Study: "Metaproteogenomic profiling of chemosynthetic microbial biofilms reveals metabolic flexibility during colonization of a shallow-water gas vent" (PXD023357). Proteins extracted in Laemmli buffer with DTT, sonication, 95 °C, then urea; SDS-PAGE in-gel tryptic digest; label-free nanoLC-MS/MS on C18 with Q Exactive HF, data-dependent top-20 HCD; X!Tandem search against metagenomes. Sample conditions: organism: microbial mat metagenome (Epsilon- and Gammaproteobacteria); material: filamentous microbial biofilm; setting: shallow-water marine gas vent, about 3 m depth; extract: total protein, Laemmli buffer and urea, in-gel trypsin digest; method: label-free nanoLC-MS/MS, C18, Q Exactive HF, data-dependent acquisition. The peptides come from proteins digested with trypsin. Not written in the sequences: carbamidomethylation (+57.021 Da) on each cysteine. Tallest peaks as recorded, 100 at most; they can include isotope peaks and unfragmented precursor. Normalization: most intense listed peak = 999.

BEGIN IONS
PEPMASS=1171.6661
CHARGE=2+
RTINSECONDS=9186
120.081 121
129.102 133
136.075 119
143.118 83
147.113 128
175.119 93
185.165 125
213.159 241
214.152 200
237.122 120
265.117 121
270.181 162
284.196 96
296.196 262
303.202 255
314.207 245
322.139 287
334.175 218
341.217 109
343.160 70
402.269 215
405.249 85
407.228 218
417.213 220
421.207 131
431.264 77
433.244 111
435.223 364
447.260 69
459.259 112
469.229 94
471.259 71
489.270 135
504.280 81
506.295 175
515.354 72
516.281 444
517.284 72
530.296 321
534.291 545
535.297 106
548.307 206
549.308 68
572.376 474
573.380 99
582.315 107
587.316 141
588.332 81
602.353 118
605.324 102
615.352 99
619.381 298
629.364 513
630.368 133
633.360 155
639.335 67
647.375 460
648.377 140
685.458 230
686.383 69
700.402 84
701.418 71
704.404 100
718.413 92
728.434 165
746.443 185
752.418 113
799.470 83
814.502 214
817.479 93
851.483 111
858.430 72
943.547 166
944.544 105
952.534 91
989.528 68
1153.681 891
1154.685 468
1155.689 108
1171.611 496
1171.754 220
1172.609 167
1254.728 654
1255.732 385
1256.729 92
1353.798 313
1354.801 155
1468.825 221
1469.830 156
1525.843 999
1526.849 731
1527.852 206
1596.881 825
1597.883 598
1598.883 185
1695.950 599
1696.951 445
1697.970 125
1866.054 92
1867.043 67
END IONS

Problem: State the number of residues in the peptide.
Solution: It contains 23 residues.

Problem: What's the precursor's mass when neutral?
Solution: Applying (m/z − 1.00728) × 2 yields 2341.318 Da.

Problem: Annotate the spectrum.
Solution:
ion	m/z
y1-H2O	129.10
Y immonium	136.08
y1	147.11
a2	185.17
b2	213.16
internal TY-CO	237.12
internal TY	265.12
internal GIV	270.18
internal IVA	284.20
b3-H2O	296.20
y3	303.20
b3	314.21
internal TYG	322.14
internal YGI	334.18
internal GIVA	341.22
internal VAGD	343.16
y4	402.27
internal VTYG	421.21
internal YGIV	433.24
internal TYGI	435.22
b4-H2O	459.26
internal PIEE	469.23
a5	506.30
y5	515.35
b5-H2O	516.28
b5-H2O isotope	517.28
b5	534.29
b5 isotope	535.30
y6	572.38
y6 isotope	573.38
internal PIEEI	582.32
a6	619.38
b6-H2O	629.36
b6-H2O isotope	630.37
internal PIEEIG	639.34
b6	647.38
b6 isotope	648.38
y7	685.46
b7-H2O	728.43
b7	746.44
b8-H2O	799.47
y8	814.50
b8	817.48
y9	943.55
y9 isotope	944.54
b10	989.53
y11	1153.68
y11 isotope	1154.69
y11 2nd isotope	1155.69
y12	1254.73
y12 isotope	1255.73
y12 2nd isotope	1256.73
y13	1353.80
y13 isotope	1354.80
y14	1468.83
y14 isotope	1469.83
y15	1525.84
y15 isotope	1526.85
y15 2nd isotope	1527.85
y16	1596.88
y16 isotope	1597.88
y16 2nd isotope	1598.88
y17	1695.95
y17 isotope	1696.95
y19	1866.05
y19 isotope	1867.04

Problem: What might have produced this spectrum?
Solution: LVTYGIVAGDVTPIEEIGLVGVK
Posterior probability: 99%

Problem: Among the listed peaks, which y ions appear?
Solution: y1, y3, y4, y5, y6, y7, y8, y9, y11, y12, y13, y14, y15, y16, y17 and y19.

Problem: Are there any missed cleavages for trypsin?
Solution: No, none.